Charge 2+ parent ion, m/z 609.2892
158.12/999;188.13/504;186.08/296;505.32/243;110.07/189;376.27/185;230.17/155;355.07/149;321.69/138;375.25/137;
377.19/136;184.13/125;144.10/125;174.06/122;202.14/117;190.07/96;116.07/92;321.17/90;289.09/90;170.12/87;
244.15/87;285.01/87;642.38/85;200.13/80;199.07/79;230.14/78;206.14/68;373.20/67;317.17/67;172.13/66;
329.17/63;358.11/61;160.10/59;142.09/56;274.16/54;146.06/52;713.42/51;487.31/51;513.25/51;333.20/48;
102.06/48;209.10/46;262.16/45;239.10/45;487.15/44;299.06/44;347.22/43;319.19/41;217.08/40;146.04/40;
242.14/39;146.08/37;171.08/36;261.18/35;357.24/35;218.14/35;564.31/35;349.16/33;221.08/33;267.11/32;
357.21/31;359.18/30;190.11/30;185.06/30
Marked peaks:
mz,ion
102.06,immonium E
110.07,immonium H
146.06,a1
174.06,b1
230.17,tag ion
289.09,b2
357.21,y4++
358.11,b3-H2O
376.27,y1
487.15,b4-H2O
487.31,y2-H2O
505.32,y2
642.38,y3
713.42,y4
Likeliest peptide: [+42.0106]-MDSEAHEK[+229.1629] (0.99)
Elemental formula: C47[13C]4H81N12[15N]O19S
Intensity explained: 22%
Bonds covered: 6 of 7
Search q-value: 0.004
Neutral mass: 1216.564 Da
Stretches of unproven order: S3-E4

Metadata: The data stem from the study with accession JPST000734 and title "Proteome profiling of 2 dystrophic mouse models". Species of origin: Mus musculus. Conditions of this sample: strain: C57BL/6 background; material: tibialis anterior muscle; health: mixed: healthy and Duchenne muscular dystrophy models; time: 80 weeks of age; multiplexed genotypes: wild type, mdx, mdx52 (3 mice each); fraction: IEF fraction 22. Proteins were digested with trypsin. MS/MS on Q Exactive, fragmentation by HCD.